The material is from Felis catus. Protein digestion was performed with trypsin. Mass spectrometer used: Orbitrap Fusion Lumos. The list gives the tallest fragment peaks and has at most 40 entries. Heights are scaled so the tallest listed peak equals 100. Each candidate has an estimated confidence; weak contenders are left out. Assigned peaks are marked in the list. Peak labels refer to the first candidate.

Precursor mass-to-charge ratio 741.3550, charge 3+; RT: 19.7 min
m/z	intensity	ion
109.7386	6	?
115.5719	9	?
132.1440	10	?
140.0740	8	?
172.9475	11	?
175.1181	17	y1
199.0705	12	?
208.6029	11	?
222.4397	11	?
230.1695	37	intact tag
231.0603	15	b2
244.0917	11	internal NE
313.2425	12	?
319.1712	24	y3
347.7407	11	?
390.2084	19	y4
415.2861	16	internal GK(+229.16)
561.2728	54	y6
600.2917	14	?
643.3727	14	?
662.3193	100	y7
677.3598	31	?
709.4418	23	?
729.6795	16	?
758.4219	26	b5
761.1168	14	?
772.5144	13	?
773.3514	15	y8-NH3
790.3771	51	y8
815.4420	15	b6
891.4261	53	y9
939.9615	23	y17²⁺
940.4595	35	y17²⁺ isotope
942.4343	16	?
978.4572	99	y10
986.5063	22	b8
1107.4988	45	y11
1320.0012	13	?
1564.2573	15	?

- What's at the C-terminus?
  That is arginine (R).

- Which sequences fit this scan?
  * DDLGK(+229.16)GGNEESTQTGNAGSR - near certain

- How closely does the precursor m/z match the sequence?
  By calculation the m/z is 741.3543, which means an error of +1.0 ppm.